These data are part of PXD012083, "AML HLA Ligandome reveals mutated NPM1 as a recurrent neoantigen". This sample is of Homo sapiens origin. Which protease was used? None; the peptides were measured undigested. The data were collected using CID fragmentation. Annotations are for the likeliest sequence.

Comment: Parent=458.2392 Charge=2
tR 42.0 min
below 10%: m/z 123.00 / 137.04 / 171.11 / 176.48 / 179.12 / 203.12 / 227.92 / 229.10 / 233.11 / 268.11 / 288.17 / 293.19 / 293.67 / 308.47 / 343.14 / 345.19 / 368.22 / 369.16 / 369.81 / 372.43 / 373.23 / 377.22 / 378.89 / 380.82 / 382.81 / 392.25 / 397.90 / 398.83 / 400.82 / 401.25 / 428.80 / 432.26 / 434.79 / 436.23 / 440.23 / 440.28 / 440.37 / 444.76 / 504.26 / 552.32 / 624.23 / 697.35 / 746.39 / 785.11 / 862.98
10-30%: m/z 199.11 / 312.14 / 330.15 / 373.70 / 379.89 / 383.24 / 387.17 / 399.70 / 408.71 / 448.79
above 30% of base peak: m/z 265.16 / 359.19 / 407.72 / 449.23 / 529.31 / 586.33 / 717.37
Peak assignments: y4 = 432.26, y5 = 529.31, y5++ = 265.16, y6 = 586.33, y6++ = 293.67, y7 = 717.37, y7++ = 359.19, y8++ = 407.72, b2 = 199.11, b3 = 330.15, b4 = 387.17, b8++ = 399.70, b3-H2O = 312.14, b4-H2O = 369.16, a2 = 171.11, precursor-H2O++ = 449.23, internal-PM = 229.10, internal-MGPG = 343.14
Best candidate: TPMGPGRTV (confidence 0.99)
Chemical formula: C38H66N12O12S
Precursor error: -0.6 ppm
Matched intensity: 69%
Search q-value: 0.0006
Order taken from the database: G6-T8